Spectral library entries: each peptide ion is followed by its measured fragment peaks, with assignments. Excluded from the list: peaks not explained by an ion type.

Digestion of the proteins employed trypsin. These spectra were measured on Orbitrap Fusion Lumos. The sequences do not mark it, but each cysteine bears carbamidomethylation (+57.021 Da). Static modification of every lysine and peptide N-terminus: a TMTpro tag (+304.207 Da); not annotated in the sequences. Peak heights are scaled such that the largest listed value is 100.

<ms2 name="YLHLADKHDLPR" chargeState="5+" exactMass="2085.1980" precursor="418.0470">
<moz>110.071 136.076 175.119 223.155 251.150 253.092 255.145 272.171 305.214 319.174 357.220 359.714 385.255 416.257 440.283 456.934 468.278 483.962 500.282 502.621 509.288 553.367 581.362 592.837 619.377 628.357 637.341 684.899 718.420 732.459</moz>
<rel>100.0 7.1 14.9 13.1 14.1 2.4 13.8 33.9 31.0 20.6 17.8 52.9 51.9 11.7 20.8 14.5 72.6 19.3 51.3 19.4 28.6 7.3 80.5 11.5 9.1 22.3 14.8 14.3 10.0 5.4</rel>
<annotation>"immonium H" "immonium Y" "y1+" "int(LH-CO)" "int(LH)" "int(HD)" "y2-NH3+" "y2+" "cleaved tag" "y5++" "y6+++" "b3++" "y3+" "b4++" "a1+" "y9+++" "b1+" "b7+++" "y4+" "y10+++" "b6++" "a2+" "b2+" "y7++" "int(ADK)" "y8++" "y5+" "y9++" "b3+" "int(LADK)"</annotation>
</ms2>
Confidence in the match: confident

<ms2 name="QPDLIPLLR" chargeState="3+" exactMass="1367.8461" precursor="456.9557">
<moz>175.119 183.149 185.092 211.144 213.087 249.674 271.176 288.203 305.215 324.228 326.172 401.287 405.277 433.273 481.313 498.339 611.423 645.353 724.508 730.442 758.437</moz>
<rel>10.2 13.1 5.1 9.6 12.0 11.2 7.0 7.6 8.7 4.5 3.7 11.1 10.7 71.2 10.3 100.0 8.6 65.1 7.4 8.8 20.9</rel>
<annotation>"y1+" "int(IP-CO)" "int(PD-CO)" "int(IP)" "int(PD)" "y4++" "y2-NH3+" "y2+" "cleaved tag" "int(LIP)" "int(PDL)" "y3+" "a1+" "b1+" "y4-NH3+" "y4+" "y5+" "b3+" "y6+" "a4+" "b4+"</annotation>
</ms2>
Confidence in the match: confident

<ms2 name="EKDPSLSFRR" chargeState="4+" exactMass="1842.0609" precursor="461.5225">
<moz>175.119 283.163 305.215 339.706 374.216 383.221 422.742 431.748 491.297 548.293 574.334 583.336 661.378 688.379 748.404 826.468 845.463 862.488</moz>
<rel>11.3 1.6 2.6 1.7 1.2 1.6 6.2 100.0 37.4 6.2 3.5 6.2 4.6 5.9 5.8 5.0 5.9 8.8</rel>
<annotation>"y1+" "y4++" "cleaved tag" "y5++" "y6-H2O++" "y6++" "y7-H2O++" "y7++" "b3++" "y4-NH3+" "b5-H2O++" "b5++" "y5-NH3+" "int(PSLSFR)" "y6-NH3+" "b9-NH3++" "y7-NH3+" "y7+"</annotation>
</ms2>
Confidence in the match: confident